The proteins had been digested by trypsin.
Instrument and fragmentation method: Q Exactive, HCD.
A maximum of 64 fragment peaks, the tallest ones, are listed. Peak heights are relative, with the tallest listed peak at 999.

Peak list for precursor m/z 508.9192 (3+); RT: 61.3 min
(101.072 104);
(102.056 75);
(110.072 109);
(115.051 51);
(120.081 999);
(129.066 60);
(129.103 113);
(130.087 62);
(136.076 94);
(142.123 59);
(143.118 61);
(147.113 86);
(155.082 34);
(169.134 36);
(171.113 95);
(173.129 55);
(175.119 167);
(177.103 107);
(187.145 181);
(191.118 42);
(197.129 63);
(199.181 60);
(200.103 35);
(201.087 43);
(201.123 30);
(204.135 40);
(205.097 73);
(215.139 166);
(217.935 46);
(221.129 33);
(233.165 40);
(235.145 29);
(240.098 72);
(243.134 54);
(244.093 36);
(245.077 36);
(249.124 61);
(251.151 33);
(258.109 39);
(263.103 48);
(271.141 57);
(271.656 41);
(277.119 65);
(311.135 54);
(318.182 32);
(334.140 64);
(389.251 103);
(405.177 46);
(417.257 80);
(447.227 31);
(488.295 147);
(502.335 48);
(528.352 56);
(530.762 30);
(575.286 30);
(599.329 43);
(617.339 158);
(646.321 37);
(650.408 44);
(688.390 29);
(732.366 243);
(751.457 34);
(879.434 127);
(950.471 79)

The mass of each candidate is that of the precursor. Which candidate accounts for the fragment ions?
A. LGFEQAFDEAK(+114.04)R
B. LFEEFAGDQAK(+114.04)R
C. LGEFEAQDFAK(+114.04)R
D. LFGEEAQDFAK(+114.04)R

Option: A; peptide: LGFEQAFDEAK(+114.04)R. b and y ions that find a matching peak: 12 for A, 3 for B, 6 for C and 5 for D.

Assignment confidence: almost certain
Marked peaks: y1 +R = 175.119; y2 +K(+114.04) = 417.257; y3 +A = 488.295; y4 +E = 617.339; y5 +D = 732.366; y6 +F = 879.434; y7 +A = 950.471; b2 +LG = 171.113; b3 +F = 318.182; b4 +E = 447.227; b5 +Q = 575.286; b6 +A = 646.321; y4-H2O = 599.329; y8-H2O^2 = 530.762; a2 = 143.118; GF-CO internal = 177.103; QA internal = 200.103; EA internal = 201.087; GF internal = 205.097; EQ-H2O internal = 240.098; DE internal = 245.077; FE-CO internal = 249.124; EQ internal = 258.109; FD internal = 263.103; FE internal = 277.119; GFE internal = 334.140; FEQ internal = 405.177; Q immonium = 101.072; E immonium = 102.056; F immonium = 120.081